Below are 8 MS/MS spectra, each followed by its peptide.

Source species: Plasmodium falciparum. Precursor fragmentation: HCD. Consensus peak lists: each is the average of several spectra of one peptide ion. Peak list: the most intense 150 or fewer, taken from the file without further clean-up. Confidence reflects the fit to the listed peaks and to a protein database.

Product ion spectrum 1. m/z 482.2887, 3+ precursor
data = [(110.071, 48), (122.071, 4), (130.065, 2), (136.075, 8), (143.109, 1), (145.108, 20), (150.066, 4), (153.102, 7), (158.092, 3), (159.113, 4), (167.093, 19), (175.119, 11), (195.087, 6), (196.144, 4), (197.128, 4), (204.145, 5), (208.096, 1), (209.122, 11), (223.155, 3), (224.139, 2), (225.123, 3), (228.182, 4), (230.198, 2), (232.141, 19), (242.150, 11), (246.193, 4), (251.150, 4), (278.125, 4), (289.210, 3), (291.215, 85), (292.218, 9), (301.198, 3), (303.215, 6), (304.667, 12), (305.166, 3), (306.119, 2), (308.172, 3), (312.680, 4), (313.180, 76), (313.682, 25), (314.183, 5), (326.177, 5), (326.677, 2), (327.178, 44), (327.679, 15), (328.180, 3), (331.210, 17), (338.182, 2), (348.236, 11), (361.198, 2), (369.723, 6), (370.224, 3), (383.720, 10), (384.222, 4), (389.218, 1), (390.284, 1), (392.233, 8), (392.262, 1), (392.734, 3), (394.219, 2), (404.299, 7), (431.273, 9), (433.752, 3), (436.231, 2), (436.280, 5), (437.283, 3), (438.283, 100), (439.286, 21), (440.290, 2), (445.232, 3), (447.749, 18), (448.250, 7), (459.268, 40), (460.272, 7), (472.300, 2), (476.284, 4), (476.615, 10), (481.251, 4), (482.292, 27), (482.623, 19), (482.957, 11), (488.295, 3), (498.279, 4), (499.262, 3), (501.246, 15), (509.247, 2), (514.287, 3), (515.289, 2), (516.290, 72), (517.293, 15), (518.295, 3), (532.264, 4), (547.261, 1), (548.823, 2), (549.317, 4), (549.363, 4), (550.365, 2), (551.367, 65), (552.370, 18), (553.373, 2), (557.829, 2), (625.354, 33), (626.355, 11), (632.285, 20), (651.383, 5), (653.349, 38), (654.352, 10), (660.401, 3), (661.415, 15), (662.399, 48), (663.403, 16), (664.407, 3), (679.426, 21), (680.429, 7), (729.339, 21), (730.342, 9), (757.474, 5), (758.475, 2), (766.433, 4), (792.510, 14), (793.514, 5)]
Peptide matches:
1) (+144.10)-SVQGHLQLFK(+144.10) (99%)
Bond coverage: 9 of 9
Stretches of unproven order: none
Ions assigned: 110.071 (immonium H), 145.108 (whole tag), 167.093 (int. GH-CO), 195.087 (int. GH), 204.145 (a(1)), 223.155 (int. HL-CO), 232.141 (b(1)), 242.150 (int. LQ), 251.150 (int. HL), 291.215 (y(1)), 292.218 (y(1) isotope), 303.215 (a(2)), 308.172 (int. GHL), 327.178 (b(5)++), 327.679 (b(5)++ isotope), 328.180 (b(5)++ 2nd isotope), 331.210 (b(2)), 383.720 (b(6)++), 384.222 (b(6)++ isotope), 389.218 (int. QLF), 431.273 (a(3)), 436.231 (int. QGHL), 438.283 (y(2)), 439.286 (y(2) isotope), 440.290 (y(2) 2nd isotope), 447.749 (b(7)++), 448.250 (b(7)++ isotope), 459.268 (b(3)), 460.272 (b(3) isotope), 476.284 (p-H2O+++), 476.615 (p-NH3+++), 482.292 (p+++), 482.623 (p+++ isotope), 482.957 (p+++ 2nd isotope), 488.295 (a(4)), 498.279 (b(4)-H2O), 499.262 (b(4)-NH3), 516.290 (b(4)), 517.293 (b(4) isotope), 518.295 (b(4) 2nd isotope), 549.317 (y(8)-NH3++), 551.367 (y(3)), 552.370 (y(3) isotope), 553.373 (y(3) 2nd isotope), 557.829 (y(8)++), 625.354 (a(5)), 626.355 (a(5) isotope), 653.349 (b(5)), 654.352 (b(5) isotope), 661.415 (y(4)-H2O), 662.399 (y(4)-NH3), 663.403 (y(4)-NH3 isotope), 664.407 (y(4)-NH3 2nd isotope), 679.426 (y(4)), 680.429 (y(4) isotope), 766.433 (b(6)), 792.510 (y(5)), 793.514 (y(5) isotope)

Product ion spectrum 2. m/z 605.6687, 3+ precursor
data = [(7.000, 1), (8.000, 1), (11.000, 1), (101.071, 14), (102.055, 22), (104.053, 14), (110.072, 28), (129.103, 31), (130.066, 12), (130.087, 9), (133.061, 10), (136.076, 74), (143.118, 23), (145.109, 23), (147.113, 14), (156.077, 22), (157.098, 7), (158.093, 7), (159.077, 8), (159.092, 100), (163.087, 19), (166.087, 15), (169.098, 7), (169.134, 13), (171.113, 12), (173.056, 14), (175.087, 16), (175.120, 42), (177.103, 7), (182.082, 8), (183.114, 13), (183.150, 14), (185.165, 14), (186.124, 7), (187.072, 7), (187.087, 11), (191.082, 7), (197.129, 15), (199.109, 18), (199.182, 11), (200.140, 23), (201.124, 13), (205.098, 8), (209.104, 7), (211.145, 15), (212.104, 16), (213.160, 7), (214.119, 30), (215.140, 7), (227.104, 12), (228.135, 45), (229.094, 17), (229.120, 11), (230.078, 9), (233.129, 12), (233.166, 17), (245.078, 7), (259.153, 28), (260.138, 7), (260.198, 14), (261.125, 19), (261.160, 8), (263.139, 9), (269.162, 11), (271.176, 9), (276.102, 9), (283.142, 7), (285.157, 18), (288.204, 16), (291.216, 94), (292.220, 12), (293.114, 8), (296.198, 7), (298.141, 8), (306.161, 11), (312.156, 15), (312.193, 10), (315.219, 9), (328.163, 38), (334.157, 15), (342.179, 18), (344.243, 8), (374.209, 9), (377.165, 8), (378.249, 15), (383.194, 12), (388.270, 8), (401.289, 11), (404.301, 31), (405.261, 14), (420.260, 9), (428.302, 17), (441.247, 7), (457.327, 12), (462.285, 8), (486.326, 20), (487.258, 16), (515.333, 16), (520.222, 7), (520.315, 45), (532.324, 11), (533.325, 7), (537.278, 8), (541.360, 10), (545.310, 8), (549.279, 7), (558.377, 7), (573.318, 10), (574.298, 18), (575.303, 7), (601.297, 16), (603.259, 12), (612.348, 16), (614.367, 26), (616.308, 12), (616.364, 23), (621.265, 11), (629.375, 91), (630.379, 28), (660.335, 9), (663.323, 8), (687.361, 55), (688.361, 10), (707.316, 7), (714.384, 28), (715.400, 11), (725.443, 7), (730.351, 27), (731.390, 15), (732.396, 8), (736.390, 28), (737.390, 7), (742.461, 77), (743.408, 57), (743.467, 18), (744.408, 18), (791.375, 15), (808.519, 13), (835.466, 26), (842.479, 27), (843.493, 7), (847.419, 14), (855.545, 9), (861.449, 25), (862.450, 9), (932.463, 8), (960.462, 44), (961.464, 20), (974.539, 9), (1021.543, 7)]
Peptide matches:
1) (+144.10)-NILMDDNLLNNIIR (99%)
Bond coverage: 10 of 13
Stretches of unproven order: I2-M4, D6-N7
Ions assigned: 104.053 (immonium M), 145.109 (whole tag), 158.093 (y(1)-NH3), 175.120 (y(1)), 259.153 (b(1)), 271.176 (y(2)-NH3), 288.204 (y(2)), 342.179 (int. LNN), 344.243 (a(2)), 401.289 (y(3)), 457.327 (a(3)), 515.333 (y(4)), 612.348 (y(5)-NH3), 616.364 (b(4)), 629.375 (y(5)), 630.379 (y(5) isotope), 731.390 (b(5)), 732.396 (b(5) isotope), 742.461 (y(6)), 743.467 (y(6) isotope), 855.545 (y(7)), 932.463 (a(7)), 960.462 (b(7)), 961.464 (b(7) isotope)

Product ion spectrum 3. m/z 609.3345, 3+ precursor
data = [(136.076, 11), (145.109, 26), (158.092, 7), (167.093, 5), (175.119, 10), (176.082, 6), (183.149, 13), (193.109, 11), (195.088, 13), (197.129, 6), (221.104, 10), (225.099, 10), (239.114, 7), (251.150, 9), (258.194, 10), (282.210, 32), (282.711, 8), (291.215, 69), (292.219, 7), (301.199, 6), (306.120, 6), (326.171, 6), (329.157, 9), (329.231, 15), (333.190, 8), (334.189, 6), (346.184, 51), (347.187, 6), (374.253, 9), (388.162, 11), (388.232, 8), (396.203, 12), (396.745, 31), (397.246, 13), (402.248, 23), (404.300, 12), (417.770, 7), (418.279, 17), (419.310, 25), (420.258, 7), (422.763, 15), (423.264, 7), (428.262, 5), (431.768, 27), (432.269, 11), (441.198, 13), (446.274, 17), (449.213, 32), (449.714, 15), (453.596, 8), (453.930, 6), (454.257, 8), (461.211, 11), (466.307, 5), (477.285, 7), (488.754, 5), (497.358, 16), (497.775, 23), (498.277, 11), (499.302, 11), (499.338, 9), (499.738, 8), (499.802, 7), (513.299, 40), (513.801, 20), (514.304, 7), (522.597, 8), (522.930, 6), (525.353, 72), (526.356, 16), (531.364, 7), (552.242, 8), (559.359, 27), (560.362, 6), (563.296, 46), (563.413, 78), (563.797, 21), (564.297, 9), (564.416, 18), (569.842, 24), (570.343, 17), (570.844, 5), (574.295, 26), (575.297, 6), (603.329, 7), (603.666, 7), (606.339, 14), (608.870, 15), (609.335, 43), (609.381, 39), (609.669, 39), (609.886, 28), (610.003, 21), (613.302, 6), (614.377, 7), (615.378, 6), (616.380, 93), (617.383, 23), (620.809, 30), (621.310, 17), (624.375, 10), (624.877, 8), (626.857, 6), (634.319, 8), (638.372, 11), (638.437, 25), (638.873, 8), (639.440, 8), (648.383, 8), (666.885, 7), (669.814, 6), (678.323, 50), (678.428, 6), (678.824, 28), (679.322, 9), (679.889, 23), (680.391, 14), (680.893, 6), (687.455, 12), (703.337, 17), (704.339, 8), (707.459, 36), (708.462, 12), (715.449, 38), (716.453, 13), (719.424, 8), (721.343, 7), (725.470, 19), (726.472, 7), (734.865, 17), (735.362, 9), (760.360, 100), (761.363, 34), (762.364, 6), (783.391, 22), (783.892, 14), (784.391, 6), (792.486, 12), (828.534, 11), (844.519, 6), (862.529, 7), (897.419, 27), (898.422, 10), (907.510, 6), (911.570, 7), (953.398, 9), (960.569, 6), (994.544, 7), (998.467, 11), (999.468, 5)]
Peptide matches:
1) (+144.10)-STLLGVLTHGELDNGR (99%)
Bond coverage: 13 of 15
Stretches of unproven order: S1-T2, N14-G15
Ions assigned: 145.109 (whole tag), 158.092 (y(1)-NH3), 175.119 (y(1)), 329.157 (y(3)-NH3), 333.190 (b(2)), 346.184 (y(3)), 347.187 (y(3) isotope), 418.279 (a(3)), 428.262 (b(3)-H2O), 446.274 (b(3)), 449.213 (y(8)++), 449.714 (y(8)++ isotope), 461.211 (y(4)), 499.738 (y(9)++), 531.364 (a(4)), 559.359 (b(4)), 560.362 (b(4) isotope), 574.295 (y(5)), 575.297 (y(5) isotope), 603.329 (p-H2O+++), 603.666 (p-H2O+++ isotope), 609.335 (p+++), 609.669 (p+++ isotope), 610.003 (p+++ 2nd isotope), 616.380 (b(5)), 617.383 (b(5) isotope), 626.857 (b(11)++), 634.319 (y(12)++), 687.455 (a(6)), 703.337 (y(6)), 704.339 (y(6) isotope), 715.449 (b(6)), 716.453 (b(6) isotope), 760.360 (y(7)), 761.363 (y(7) isotope), 762.364 (y(7) 2nd isotope), 828.534 (b(7)), 897.419 (y(8)), 898.422 (y(8) isotope), 911.570 (b(8)-H2O), 998.467 (y(9)), 999.468 (y(9) isotope)

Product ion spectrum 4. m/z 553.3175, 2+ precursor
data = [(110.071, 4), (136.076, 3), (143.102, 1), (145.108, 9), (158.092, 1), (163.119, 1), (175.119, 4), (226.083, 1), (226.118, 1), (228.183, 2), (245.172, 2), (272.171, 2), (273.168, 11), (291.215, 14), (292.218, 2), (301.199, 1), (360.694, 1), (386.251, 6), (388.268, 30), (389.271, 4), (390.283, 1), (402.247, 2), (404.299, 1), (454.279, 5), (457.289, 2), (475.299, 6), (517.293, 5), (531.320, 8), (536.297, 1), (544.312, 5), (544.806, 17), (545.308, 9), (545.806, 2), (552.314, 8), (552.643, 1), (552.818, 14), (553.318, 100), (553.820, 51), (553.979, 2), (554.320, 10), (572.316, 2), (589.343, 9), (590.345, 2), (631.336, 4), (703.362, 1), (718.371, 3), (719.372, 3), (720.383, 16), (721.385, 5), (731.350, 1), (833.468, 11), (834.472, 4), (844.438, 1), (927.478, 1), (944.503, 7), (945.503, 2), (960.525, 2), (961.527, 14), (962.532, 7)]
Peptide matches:
1) (+144.10)-QIMNSPK(+144.10) (99%)
Bond coverage: 6 of 6
Stretches of unproven order: none
Ions assigned: 145.108 (whole tag), 245.172 (a(1)), 273.168 (b(1)), 291.215 (y(1)), 292.218 (y(1) isotope), 360.694 (y(5)++), 386.251 (b(2)), 388.268 (y(2)), 389.271 (y(2) isotope), 457.289 (y(3)-H2O), 475.299 (y(3)), 517.293 (b(3)), 544.312 (p-H2O++), 544.806 (p-NH3++), 545.308 (p-NH3++ isotope), 545.806 (p-NH3++ 2nd isotope), 553.318 (p++), 553.820 (p++ isotope), 554.320 (p++ 2nd isotope), 572.316 (y(4)-NH3), 589.343 (y(4)), 590.345 (y(4) isotope), 631.336 (b(4)), 703.362 (y(5)-NH3), 718.371 (b(5)), 719.372 (b(5) isotope), 720.383 (y(5)), 721.385 (y(5) isotope), 833.468 (y(6)), 834.472 (y(6) isotope)

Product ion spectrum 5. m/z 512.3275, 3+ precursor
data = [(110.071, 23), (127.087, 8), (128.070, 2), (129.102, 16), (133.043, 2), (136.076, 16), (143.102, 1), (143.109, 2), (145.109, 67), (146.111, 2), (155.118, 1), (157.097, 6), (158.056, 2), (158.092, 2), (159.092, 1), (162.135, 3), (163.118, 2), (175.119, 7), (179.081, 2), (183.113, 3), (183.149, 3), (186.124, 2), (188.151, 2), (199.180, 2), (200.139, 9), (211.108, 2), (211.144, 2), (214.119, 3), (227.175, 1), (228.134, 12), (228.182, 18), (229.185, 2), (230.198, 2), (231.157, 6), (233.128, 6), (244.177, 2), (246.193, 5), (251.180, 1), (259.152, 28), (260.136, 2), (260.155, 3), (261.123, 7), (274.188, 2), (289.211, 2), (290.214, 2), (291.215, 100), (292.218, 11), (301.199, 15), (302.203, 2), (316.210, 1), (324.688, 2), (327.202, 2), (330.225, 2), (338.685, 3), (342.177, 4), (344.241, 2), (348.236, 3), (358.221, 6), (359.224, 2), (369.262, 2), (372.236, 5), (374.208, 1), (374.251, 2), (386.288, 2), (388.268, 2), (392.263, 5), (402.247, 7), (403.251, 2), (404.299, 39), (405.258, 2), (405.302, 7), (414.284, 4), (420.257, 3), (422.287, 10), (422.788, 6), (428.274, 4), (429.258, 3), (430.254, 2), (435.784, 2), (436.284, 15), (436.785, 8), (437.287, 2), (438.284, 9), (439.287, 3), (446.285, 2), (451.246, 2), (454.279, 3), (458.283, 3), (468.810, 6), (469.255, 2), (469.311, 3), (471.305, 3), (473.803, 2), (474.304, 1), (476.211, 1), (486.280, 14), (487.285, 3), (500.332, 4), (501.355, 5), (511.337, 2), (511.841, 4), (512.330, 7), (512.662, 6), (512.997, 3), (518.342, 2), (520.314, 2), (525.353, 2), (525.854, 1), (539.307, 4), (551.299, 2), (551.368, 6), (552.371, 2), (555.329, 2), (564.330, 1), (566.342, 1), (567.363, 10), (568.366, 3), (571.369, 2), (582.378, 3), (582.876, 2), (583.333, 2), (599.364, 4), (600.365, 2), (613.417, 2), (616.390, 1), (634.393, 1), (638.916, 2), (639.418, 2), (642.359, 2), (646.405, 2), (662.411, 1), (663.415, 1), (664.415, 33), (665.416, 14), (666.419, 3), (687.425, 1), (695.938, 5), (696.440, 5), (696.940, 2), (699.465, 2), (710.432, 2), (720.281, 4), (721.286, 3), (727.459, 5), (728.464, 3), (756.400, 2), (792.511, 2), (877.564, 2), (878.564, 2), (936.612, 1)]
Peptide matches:
1) (+144.10)-NLNLK(+144.10)PYLK(+144.10) (99%)
Bond coverage: 8 of 8
Stretches of unproven order: none
Ions assigned: 136.076 (immonium Y), 145.109 (whole tag), 146.111 (whole tag isotope), 200.139 (int. LN-CO), 228.134 (int. LN), 231.157 (a(1)), 233.128 (int. PY-CO), 259.152 (b(1)), 260.155 (b(1) isotope), 261.123 (int. PY), 274.188 (y(1)-NH3), 291.215 (y(1)), 292.218 (y(1) isotope), 344.241 (a(2)), 372.236 (b(2)), 374.208 (int. PYL), 386.288 (y(2)-H2O), 404.299 (y(2)), 405.302 (y(2) isotope), 436.284 (b(5)++), 436.785 (b(5)++ isotope), 437.287 (b(5)++ 2nd isotope), 458.283 (a(3)), 468.810 (y(5)++), 469.255 (b(3)-NH3), 469.311 (y(5)++ isotope), 486.280 (b(3)), 487.285 (b(3) isotope), 500.332 (int. NLK(+144.10)), 512.330 (p+++), 512.662 (p+++ isotope), 512.997 (p+++ 2nd isotope), 525.353 (y(6)++), 525.854 (y(6)++ isotope), 566.342 (b(7)++), 567.363 (y(3)), 568.366 (y(3) isotope), 571.369 (a(4)), 582.378 (y(7)++), 582.876 (y(7)++ isotope), 599.364 (b(4)), 600.365 (b(4) isotope), 613.417 (int. LNLK(+144.10)), 638.916 (y(8)++), 639.418 (y(8)++ isotope), 646.405 (y(4)-H2O), 664.415 (y(4)), 665.416 (y(4) isotope), 666.419 (y(4) 2nd isotope), 936.612 (y(5))

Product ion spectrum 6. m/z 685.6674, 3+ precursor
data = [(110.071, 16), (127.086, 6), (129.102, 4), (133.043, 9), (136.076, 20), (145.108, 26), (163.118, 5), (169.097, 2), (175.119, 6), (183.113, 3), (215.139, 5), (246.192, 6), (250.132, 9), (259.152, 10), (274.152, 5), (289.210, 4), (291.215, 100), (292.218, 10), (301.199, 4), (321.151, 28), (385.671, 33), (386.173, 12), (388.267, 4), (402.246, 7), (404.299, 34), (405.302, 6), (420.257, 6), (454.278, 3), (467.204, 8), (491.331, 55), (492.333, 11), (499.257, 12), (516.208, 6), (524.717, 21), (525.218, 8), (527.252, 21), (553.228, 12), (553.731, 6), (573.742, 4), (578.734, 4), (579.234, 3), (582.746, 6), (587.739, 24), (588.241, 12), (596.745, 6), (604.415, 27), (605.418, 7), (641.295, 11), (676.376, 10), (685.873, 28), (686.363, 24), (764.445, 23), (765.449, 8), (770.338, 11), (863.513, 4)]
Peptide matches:
1) (+144.10)-NMHNEYDGSVC(+57.02)LSLK(+144.10) (99%)
Bond coverage: 13 of 14
Stretches of unproven order: M2-H3
Ions assigned: 110.071 (immonium H), 133.043 (immonium C(cam)), 136.076 (immonium Y), 145.108 (whole tag), 259.152 (b(1)), 291.215 (y(1)), 292.218 (y(1) isotope), 321.151 (b(4)++), 385.671 (b(5)++), 386.173 (b(5)++ isotope), 404.299 (y(2)), 405.302 (y(2) isotope), 467.204 (b(6)++), 491.331 (y(3)), 492.333 (y(3) isotope), 499.257 (a(3)), 516.208 (b(7)-NH3++), 524.717 (b(7)++), 525.218 (b(7)++ isotope), 527.252 (b(3)), 553.228 (b(8)++), 553.731 (b(8)++ isotope), 587.739 (b(9)-H2O++), 588.241 (b(9)-H2O++ isotope), 596.745 (b(9)++), 604.415 (y(4)), 605.418 (y(4) isotope), 641.295 (b(4)), 764.445 (y(5)), 765.449 (y(5) isotope), 770.338 (b(5)), 863.513 (y(6))

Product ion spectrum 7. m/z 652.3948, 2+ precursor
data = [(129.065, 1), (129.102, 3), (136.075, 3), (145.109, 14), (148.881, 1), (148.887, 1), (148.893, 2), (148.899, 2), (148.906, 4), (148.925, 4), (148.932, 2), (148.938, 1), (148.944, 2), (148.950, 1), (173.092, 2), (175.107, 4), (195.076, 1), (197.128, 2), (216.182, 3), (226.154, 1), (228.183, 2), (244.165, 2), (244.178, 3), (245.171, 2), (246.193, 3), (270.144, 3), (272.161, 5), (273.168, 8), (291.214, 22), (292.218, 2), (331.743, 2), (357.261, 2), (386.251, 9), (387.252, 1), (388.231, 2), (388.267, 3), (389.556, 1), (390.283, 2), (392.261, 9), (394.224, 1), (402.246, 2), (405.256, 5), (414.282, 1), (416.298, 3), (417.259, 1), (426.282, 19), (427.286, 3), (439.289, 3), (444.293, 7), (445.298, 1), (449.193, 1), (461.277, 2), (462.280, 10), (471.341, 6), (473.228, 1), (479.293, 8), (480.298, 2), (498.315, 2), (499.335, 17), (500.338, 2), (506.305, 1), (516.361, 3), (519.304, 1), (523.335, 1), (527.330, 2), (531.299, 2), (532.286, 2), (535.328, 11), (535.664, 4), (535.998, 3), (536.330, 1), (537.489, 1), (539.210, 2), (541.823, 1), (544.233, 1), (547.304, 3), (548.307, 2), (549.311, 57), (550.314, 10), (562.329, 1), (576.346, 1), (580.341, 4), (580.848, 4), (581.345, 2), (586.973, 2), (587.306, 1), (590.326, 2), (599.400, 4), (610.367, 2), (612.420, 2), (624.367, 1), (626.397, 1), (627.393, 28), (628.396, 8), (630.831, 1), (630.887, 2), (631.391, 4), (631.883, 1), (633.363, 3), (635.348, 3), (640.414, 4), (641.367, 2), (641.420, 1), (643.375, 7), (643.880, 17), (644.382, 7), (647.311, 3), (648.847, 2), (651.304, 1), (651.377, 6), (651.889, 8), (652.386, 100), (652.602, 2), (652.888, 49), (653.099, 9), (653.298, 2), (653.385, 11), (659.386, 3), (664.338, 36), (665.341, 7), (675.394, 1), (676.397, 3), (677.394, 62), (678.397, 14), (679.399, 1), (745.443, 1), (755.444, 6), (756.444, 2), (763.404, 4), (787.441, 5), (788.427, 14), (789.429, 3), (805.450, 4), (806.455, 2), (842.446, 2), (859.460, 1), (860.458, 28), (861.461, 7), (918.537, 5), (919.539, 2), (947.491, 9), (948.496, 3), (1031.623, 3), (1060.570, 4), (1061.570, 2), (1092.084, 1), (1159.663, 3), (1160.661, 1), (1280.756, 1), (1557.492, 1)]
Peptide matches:
1) (+144.10)-QLLQPTSTK(+144.10) (99%)
Bond coverage: 8 of 8
Stretches of unproven order: none
Ions assigned: 145.109 (whole tag), 245.171 (a(1)), 273.168 (b(1)), 291.214 (y(1)), 292.218 (y(1) isotope), 386.251 (b(2)), 387.252 (b(2) isotope), 392.261 (y(2)), 394.224 (y(6)-H2O++), 461.277 (y(3)-H2O), 471.341 (a(3)), 479.293 (y(3)), 480.298 (y(3) isotope), 499.335 (b(3)), 500.338 (b(3) isotope), 562.329 (y(4)-H2O), 580.341 (y(4)), 581.345 (y(4) isotope), 599.400 (a(4)), 610.367 (b(4)-NH3), 627.393 (b(4)), 628.396 (b(4) isotope), 643.880 (p-NH3++), 644.382 (p-NH3++ isotope), 652.386 (p++), 652.888 (p++ isotope), 653.385 (p++ 2nd isotope), 659.386 (y(5)-H2O), 677.394 (y(5)), 678.397 (y(5) isotope), 679.399 (y(5) 2nd isotope), 787.441 (y(6)-H2O), 788.427 (y(6)-NH3), 789.429 (y(6)-NH3 isotope), 805.450 (y(6)), 806.455 (y(6) isotope), 918.537 (y(7)), 919.539 (y(7) isotope), 1031.623 (y(8))

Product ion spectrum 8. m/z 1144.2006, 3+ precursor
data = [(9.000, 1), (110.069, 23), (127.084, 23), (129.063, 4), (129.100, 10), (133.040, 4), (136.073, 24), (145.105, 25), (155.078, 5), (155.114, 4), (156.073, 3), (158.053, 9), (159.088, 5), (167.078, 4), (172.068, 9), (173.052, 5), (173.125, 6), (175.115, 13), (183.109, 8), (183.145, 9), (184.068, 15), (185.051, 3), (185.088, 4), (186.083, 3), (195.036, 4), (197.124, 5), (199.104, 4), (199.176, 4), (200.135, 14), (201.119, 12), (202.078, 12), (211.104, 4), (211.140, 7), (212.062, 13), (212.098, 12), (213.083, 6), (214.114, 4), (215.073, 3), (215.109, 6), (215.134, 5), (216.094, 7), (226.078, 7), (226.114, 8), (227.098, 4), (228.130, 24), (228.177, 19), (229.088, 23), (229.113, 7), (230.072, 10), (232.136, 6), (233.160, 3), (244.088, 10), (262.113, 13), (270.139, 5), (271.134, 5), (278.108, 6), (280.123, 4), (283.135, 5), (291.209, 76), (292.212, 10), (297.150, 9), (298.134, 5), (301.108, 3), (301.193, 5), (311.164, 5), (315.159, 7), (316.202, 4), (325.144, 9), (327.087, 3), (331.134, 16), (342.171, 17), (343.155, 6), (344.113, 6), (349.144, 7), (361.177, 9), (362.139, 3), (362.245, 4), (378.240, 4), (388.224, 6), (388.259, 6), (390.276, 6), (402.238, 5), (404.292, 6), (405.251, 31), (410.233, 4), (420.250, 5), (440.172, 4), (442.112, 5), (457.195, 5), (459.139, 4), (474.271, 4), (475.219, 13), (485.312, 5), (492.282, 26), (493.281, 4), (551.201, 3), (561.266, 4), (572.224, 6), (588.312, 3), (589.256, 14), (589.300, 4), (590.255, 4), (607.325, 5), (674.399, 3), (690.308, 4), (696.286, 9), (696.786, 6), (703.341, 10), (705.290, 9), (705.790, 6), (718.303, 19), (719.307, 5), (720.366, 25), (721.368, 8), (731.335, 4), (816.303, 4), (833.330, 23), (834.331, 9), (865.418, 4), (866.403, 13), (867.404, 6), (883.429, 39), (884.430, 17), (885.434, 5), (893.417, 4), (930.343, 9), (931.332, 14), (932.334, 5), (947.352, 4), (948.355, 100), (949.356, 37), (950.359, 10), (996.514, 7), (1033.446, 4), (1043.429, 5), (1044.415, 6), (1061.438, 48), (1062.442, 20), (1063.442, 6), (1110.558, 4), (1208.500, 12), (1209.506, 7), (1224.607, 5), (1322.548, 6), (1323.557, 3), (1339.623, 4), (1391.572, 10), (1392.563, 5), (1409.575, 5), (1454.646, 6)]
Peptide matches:
1) (+144.10)-SENNEDDIFNSILNNIDDNNIYNNSNK(+144.10) (99%)
Bond coverage: 21 of 26
Stretches of unproven order: I12-I16
Ions assigned: 136.073 (immonium Y), 145.105 (whole tag), 173.125 (int. SI-CO), 183.109 (int. SI-H2O), 184.068 (int. NS-H2O), 200.135 (int. LN-CO), 201.119 (int. SI), 202.078 (int. NS), 216.094 (int. EN-CO), 226.078 (int. EN-H2O), 228.130 (int. LN), 229.088 (int. NN), 229.113 (int. DI), 230.072 (int. DN), 232.136 (b(1)), 244.088 (int. EN), 262.113 (int. FN), 278.108 (int. YN), 291.209 (y(1)), 292.212 (y(1) isotope), 297.150 (int. NSI-H2O), 315.159 (int. NSI), 331.134 (int. FNS-H2O), 342.171 (int. LNN), 343.155 (int. NID), 344.113 (int. DNN), 349.144 (int. FNS), 361.177 (b(2)), 388.224 (y(2)-NH3), 405.251 (y(2)), 457.195 (int. NNID), 459.139 (int. DDNN), 474.271 (y(3)-H2O), 475.219 (b(3)), 492.282 (y(3)), 493.281 (y(3) isotope), 561.266 (a(4)), 572.224 (b(4)-NH3), 588.312 (y(4)-H2O), 589.256 (b(4)), 589.300 (y(4)-NH3), 590.255 (b(4) isotope), 690.308 (a(5)), 703.341 (y(5)-NH3), 718.303 (b(5)), 719.307 (b(5) isotope), 720.366 (y(5)), 721.368 (y(5) isotope), 816.303 (b(6)-NH3), 833.330 (b(6)), 834.331 (b(6) isotope), 865.418 (y(6)-H2O), 866.403 (y(6)-NH3), 867.404 (y(6)-NH3 isotope), 883.429 (y(6)), 884.430 (y(6) isotope), 885.434 (y(6) 2nd isotope), 930.343 (b(7)-H2O), 931.332 (b(7)-NH3), 932.334 (b(7)-NH3 isotope), 948.355 (b(7)), 949.356 (b(7) isotope), 950.359 (b(7) 2nd isotope), 996.514 (y(7)), 1033.446 (a(8)), 1043.429 (b(8)-H2O), 1044.415 (b(8)-NH3), 1061.438 (b(8)), 1062.442 (b(8) isotope), 1063.442 (b(8) 2nd isotope), 1110.558 (y(8)), 1208.500 (b(9)), 1209.506 (b(9) isotope), 1224.607 (y(9)), 1322.548 (b(10)), 1323.557 (b(10) isotope), 1339.623 (y(10)), 1391.572 (b(11)-H2O), 1392.563 (b(11)-H2O isotope), 1409.575 (b(11)), 1454.646 (y(11))